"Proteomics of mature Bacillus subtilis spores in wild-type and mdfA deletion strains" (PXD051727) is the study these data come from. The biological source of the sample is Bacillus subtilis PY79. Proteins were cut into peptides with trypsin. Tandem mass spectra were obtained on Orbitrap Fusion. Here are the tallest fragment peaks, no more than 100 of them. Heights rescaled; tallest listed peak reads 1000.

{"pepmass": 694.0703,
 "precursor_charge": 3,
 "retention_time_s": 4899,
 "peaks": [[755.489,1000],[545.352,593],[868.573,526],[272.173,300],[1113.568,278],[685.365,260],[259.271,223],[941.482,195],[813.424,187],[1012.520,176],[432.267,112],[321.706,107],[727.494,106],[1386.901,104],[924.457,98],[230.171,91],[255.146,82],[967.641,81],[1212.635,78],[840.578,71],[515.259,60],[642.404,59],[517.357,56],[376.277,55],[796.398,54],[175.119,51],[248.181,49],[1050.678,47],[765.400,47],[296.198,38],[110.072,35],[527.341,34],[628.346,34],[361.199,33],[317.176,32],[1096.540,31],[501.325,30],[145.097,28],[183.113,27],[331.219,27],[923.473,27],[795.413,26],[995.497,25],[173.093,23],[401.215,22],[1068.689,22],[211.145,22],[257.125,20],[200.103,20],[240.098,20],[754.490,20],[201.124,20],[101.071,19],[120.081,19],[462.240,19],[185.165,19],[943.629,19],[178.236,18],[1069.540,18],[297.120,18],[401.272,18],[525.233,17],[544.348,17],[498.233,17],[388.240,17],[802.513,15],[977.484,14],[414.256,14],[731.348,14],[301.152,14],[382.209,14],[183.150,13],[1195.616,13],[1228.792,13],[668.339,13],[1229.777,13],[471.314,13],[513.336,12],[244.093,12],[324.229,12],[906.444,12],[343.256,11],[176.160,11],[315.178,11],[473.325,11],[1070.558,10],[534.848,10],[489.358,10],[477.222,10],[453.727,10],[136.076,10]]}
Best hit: (+229.16)-TTLPLLVTAQQGLNEPR [99%]
Modifications: a TMT 6/10/11-plex tag on the N-terminus; Matched intensity: 81%; Taxon: Bacillus subtilis; Precursor neutral mass: 2079.189 Da; Stretches of unproven order: none
Peaks accounted for: 101.071 (imm. Q), 145.097 (internal-TA-CO), 173.093 (internal-TA), 175.119 (y1), 183.113 (internal-VT-H2O), 183.150 (internal-LP-CO), 200.103 (internal-AQ), 201.124 (internal-VT), 211.145 (internal-LP), 230.171 (cleaved tag), 244.093 (internal-NE), 255.146 (y2-NH3), 257.125 (internal-QQ), 272.173 (y2), 301.152 (internal-TAQ), 324.229 (internal-LPL), 331.219 (b1), 401.215 (y3), 414.256 (b2-H2O), 432.267 (b2), 462.240 (y8-H2O++), 498.233 (y4-NH3), 515.259 (y4), 517.357 (a3), 527.341 (b3-H2O), 545.352 (b3), 628.346 (y5), 642.404 (b4), 668.339 (y6-NH3), 685.365 (y6), 727.494 (a5), 755.489 (b5), 795.413 (y7-H2O), 796.398 (y7-NH3), 813.424 (y7), 840.578 (a6), 868.573 (b6), 923.473 (y8-H2O), 924.457 (y8-NH3), 941.482 (y8), 967.641 (b7), 995.497 (y9-NH3), 1012.520 (y9), 1050.678 (b8-H2O), 1068.689 (b8), 1096.540 (y10-NH3), 1113.568 (y10), 1195.616 (y11-NH3), 1212.635 (y11)